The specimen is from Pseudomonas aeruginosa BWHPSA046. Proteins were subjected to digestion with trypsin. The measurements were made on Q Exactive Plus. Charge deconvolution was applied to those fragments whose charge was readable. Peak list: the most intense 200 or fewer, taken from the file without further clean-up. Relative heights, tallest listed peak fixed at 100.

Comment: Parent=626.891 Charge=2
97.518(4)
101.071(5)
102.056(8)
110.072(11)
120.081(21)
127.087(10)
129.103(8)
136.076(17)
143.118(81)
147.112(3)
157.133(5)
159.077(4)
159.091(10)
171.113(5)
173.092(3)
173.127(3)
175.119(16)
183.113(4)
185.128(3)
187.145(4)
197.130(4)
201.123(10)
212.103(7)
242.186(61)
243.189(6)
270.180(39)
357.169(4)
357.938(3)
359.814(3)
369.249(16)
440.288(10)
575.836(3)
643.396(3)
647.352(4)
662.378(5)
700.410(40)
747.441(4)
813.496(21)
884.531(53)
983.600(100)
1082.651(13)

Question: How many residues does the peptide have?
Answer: It has 12 residues.

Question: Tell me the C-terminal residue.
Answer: Arginine (R)

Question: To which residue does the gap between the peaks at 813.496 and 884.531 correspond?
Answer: A difference of 71.035 is observed; it matches alanine (A), residue mass 71.037.

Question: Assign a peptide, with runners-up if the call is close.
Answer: (cam)-IVVALGGNALLR (confidence 0.85); none of these (confidence 0.15)

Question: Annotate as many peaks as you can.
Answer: y1 (175.12), y6 (643.40), y7 (700.41), y8 (813.50), y9 (884.53), y10 (983.60), b1 (171.11), b2 (270.18), b3 (369.25), b4 (440.29), a1 (143.12), a2 (242.19), int AL-CO (157.13), int AL (185.13), a2 iso1 (243.19)

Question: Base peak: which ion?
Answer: The m/z 983.600 peak is y10, meaning the last 10 residues (VALGGNALLR), charge 1+.